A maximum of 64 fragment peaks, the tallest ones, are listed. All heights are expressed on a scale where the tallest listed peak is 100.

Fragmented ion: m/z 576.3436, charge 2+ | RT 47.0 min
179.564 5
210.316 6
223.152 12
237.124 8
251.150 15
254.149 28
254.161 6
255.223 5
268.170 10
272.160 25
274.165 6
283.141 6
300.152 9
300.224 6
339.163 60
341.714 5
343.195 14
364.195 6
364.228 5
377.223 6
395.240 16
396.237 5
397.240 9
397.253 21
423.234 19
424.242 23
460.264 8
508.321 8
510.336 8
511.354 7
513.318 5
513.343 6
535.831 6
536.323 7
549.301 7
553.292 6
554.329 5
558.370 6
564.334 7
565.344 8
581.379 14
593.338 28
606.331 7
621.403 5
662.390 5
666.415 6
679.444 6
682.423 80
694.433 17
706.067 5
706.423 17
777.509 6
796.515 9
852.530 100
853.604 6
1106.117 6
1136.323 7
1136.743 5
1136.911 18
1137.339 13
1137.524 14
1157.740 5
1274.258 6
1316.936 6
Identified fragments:
y3 +HIK: 397.253
y4 +L: 510.336
y5 +A: 581.379
y6 +T: 682.423
y6²⁺: 341.714
y8 +GI: 852.530
b2 +[Carbamidomethyl]-EL: 300.152
y7-H2O: 777.509
b3-H2O: 339.163
b5-H2O: 553.292
a2: 272.160
int(LH): 251.150
int(GITA): 343.195
int(TALH): 423.234
Call: [Carbamidomethyl]-ELGITALHIK, probability 50% or E[Carbamidomethyl]LGITALHIK, probability 10%
Same sequence; the site is what is uncertain.
Neutral mass: 1150.673 Da

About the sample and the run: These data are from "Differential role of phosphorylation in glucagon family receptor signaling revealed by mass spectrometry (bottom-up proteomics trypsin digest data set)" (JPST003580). The sample was prepared from Homo sapiens. The study asks which C-terminal tail residues of glucagon-family class B1 GPCRs (GCGR, GIPR, GLP-1R) become phosphorylated after agonist stimulation. In this bottom-up dataset, HEK293-derived cells transiently expressing FLAG-tagged GCGR or GIPR were stimulated for 10 min with 1 µM native peptide agonist or DMSO vehicle. In a further GCGR experiment, cells were treated with a biotinylated agonist or antagonist and the receptor was enriched on streptavidin. Receptors were immunoprecipitated or enriched and digested with trypsin for phosphopeptide quantification. The sample: strain: FreeStyle 293-F; material: cells; treatment: biotinylated GCGR agonist; dose: 1 µM; time: 10 min. Enzyme used for proteolysis: trypsin.